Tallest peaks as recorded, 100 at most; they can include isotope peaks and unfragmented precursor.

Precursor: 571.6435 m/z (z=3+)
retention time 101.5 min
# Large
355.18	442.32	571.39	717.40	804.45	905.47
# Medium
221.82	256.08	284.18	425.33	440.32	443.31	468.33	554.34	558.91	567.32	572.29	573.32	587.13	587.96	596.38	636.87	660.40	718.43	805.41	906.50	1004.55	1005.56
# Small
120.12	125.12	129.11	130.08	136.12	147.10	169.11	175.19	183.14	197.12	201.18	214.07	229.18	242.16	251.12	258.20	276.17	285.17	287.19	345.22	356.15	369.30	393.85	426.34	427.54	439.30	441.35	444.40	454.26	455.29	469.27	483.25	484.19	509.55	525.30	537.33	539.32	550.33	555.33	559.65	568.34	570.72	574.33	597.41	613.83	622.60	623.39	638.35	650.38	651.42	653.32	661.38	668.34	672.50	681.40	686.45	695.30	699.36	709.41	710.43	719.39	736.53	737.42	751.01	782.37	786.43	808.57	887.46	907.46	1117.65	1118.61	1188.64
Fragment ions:
ion	m/z
y(1) +R	175.19
y(3) +VA	345.22
y(4) +P	442.32
y(4)++	221.82
y(6) +SM	660.40
y(7) +G	717.40
y(8) +S	804.45
y(9) +T	905.47
y(10) +V	1004.55
y(11) +I	1117.65
y(12) +A	1188.64
y(14)++ +PW	736.53
b(2) +AG	129.11
b(3) +I	242.16
b(5) +PW	525.30
b(6) +A	596.38
b(7) +I	709.41
b(7)++	355.18
b(8) +V	808.57
y(2)-NH3	229.18
y(4)-NH3	425.33
y(7)-H2O	699.36
y(4) isotope	443.31
b(6) isotope	597.41
y(6) isotope	661.38
b(7) isotope	710.43
y(7) isotope	718.43
y(8) isotope	805.41
y(9) isotope	906.50
y(10) isotope	1005.56
y(11) isotope	1118.61
Peptide: AGIPWAIVTSGSMPVAR
Confidence: 0.99
Also possible: none
Modified residues: none | Elemental formula: C77H125N21O21S | Monoisotopic mass: 1711.9080 Da | Mass error: +0.4 ppm | Matched intensity: 50% | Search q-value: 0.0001 | Neutral mass: 1711.909 Da

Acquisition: Enzymatic digestion was performed using trypsin. Acquisition: HCD on Orbitrap Fusion. MS2 resolution: low (0.5 m/z tolerance).